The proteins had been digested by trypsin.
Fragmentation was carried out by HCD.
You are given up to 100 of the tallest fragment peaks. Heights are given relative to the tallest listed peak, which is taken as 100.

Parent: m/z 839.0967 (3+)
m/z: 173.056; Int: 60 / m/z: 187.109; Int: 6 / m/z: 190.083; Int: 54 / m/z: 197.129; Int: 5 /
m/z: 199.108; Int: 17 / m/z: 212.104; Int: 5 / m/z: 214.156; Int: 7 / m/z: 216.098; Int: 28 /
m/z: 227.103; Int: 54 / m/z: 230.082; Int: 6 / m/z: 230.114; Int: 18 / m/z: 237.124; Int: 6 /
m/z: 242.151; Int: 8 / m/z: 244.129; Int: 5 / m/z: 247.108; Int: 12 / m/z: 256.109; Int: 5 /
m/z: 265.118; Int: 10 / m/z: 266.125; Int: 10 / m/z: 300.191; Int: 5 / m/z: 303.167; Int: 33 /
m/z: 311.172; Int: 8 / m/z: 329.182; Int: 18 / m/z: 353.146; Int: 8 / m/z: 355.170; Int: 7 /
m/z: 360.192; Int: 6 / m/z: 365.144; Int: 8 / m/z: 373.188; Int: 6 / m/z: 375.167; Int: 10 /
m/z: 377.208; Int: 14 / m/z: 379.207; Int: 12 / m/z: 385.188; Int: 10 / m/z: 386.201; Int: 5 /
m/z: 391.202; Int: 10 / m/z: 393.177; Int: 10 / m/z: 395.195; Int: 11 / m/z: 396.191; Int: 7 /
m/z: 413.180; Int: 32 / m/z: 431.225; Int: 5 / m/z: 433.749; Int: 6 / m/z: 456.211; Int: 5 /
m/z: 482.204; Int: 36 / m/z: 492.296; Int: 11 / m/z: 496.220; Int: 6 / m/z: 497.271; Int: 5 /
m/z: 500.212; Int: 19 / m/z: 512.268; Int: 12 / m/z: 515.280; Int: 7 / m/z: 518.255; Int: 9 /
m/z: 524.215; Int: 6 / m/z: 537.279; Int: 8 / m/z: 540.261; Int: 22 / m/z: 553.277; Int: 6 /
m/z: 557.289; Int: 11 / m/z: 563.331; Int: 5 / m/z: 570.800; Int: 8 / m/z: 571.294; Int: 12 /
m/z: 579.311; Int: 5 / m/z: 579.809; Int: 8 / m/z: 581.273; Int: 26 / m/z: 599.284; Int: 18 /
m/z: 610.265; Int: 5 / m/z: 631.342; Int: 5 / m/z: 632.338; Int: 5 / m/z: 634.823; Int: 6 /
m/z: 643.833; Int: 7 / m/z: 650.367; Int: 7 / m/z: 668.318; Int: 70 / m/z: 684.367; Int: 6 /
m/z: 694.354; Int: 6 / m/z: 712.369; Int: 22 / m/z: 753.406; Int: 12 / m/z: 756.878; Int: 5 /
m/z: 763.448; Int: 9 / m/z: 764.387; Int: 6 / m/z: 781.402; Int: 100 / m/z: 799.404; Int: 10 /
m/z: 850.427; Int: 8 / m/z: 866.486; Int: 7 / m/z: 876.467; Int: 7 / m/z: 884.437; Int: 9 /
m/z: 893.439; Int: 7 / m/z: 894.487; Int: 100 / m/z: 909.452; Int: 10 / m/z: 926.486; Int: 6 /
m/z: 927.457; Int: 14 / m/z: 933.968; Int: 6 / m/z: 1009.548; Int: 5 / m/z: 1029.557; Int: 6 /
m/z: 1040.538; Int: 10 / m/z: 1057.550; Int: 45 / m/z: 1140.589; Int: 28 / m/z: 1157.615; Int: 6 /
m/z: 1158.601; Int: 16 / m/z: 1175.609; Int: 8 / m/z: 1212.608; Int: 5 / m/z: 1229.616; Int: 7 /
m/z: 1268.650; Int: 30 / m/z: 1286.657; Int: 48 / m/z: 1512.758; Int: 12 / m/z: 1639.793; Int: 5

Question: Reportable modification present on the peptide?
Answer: Negative.

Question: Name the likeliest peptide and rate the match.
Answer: MSALHQIIYTQPEWSVLSQIGN, 99%

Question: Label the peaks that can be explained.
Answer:
m/z 173.056: y2-NH3
m/z 187.109: int(SV)
m/z 190.083: y2
m/z 199.108: int(PE-CO)
m/z 212.104: int(TQ-H2O)
m/z 214.156: int(QI-CO)
m/z 216.098: int(SQ)
m/z 227.103: int(PE)
m/z 230.114: int(TQ)
m/z 237.124: int(YT-CO)
m/z 242.151: int(QI)
m/z 247.108: int(YT-H2O)
m/z 265.118: int(YT)
m/z 266.125: int(HQ)
m/z 300.191: int(SVL)
m/z 303.167: y3
m/z 311.172: int(LSQ-H2O)
m/z 329.182: int(LSQ)
m/z 373.188: int(WSV)
m/z 375.167: int(YTQ-H2O)
m/z 379.207: int(LHQ)
m/z 385.188: b4-H2O
m/z 386.201: int(SQIG)
m/z 391.202: b7++
m/z 393.177: int(YTQ)
m/z 413.180: int(PEW)
m/z 431.225: y4
m/z 456.211: int(TQPE)
m/z 492.296: int(LHQI)
m/z 500.212: int(PEWS)
m/z 512.268: a5
m/z 518.255: y5
m/z 540.261: b5
m/z 570.800: b10-H2O++
m/z 571.294: b10-NH3++
m/z 579.809: b10++
m/z 599.284: int(PEWSV)
m/z 631.342: y6
m/z 634.823: b11-H2O++
m/z 643.833: b11++
m/z 668.318: b6
m/z 712.369: int(PEWSVL)
m/z 753.406: a7
m/z 756.878: b13++
m/z 781.402: b7
m/z 866.486: a8
m/z 884.437: b15-H2O++
m/z 893.439: b15++
m/z 894.487: b8
m/z 933.968: b16-H2O++
m/z 1029.557: a9
m/z 1057.550: b9
m/z 1140.589: b10-H2O
m/z 1158.601: b10
m/z 1229.616: y11
m/z 1268.650: b11-H2O
m/z 1286.657: b11
m/z 1512.758: b13

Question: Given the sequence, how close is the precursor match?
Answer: The calculated value is m/z 839.0932, and the resulting error is +4.2 ppm.

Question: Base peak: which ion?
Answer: The ion at m/z 781.402 is b7, corresponding to the first 7 residues (MSALHQI), charge 1+.